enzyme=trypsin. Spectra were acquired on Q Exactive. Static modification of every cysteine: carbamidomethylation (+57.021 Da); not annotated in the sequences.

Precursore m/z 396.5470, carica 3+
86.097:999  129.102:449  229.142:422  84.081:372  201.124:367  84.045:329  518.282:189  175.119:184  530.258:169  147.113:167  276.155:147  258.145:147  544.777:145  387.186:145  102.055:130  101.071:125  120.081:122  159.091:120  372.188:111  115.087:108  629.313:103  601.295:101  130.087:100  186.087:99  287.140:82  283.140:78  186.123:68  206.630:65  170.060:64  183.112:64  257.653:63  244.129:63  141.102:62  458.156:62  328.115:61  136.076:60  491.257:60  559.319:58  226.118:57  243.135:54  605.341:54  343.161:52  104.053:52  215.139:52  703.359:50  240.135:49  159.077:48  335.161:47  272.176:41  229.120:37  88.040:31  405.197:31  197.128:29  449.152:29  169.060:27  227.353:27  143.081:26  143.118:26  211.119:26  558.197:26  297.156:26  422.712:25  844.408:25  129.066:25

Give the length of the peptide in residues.
11 residues.

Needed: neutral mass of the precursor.
1186.619 Da = 3 × (m/z − 1.00728).

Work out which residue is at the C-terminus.
K = lysine.

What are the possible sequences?
GKDALGQLEEK
Conf.: 0.99

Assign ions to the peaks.
84.05 E-H2O immonium; 84.08 K-NH3 immonium; 86.10 L/I immonium; 88.04 D immonium; 101.07 Q immonium; 102.06 E immonium; 129.10 y1-H2O; 130.09 y1-NH3; 147.11 y1; 186.12 b2; 258.15 y2-H2O; 276.16 y2; 283.14 b3-H2O; 372.19 b4; 387.19 y3-H2O; 405.20 y3; 518.28 y4; 629.31 y5-NH3; 703.36 y6